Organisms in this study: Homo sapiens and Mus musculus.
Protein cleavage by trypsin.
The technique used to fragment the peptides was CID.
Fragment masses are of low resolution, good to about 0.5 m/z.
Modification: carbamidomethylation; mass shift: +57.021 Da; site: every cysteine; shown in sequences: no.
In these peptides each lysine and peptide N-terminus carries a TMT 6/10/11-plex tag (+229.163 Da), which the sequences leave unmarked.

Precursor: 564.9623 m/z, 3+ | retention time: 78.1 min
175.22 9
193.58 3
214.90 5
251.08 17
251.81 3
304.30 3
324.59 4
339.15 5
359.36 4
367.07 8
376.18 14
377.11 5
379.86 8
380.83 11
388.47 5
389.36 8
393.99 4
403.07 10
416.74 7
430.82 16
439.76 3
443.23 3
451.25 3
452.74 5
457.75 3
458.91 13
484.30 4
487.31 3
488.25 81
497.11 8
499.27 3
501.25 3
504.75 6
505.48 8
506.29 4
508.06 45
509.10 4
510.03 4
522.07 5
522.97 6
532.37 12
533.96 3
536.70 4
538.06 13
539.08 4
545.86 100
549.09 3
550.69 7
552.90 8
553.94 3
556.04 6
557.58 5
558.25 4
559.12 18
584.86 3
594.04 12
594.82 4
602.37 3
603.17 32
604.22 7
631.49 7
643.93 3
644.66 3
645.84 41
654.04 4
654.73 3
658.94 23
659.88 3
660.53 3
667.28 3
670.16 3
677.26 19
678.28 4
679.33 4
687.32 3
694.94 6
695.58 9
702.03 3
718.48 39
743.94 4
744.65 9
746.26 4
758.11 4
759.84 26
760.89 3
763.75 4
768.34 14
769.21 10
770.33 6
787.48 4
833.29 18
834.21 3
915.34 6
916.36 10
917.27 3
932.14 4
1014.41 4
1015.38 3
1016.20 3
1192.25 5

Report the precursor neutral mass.
The value is 1691.865 Da, the product of (m/z − 1.00728) and 3.

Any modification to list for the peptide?
No, there is none to report.

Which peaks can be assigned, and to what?
175.22: y1 +R | 403.07: y3 +VE | 532.37: y4 +E | 603.17: y5 +A | 718.48: y6 +D | 833.29: y7 +D | 501.25: b2 +RD | 251.08: b2++ | 430.82: b5++ +FLV | 488.25: b6++ +D | 545.86: b7++ +D | 645.84: b9++ +AE | 695.58: b10++ +V | 759.84: b11++ +E | 559.12: parent-H2O+++ | 604.22: y5 iso1 | 834.21: y7 iso1

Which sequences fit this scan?
RDFLVDDAEVER, 99%

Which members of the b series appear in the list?
b2, b5, b6, b7, b9, b10 and b11.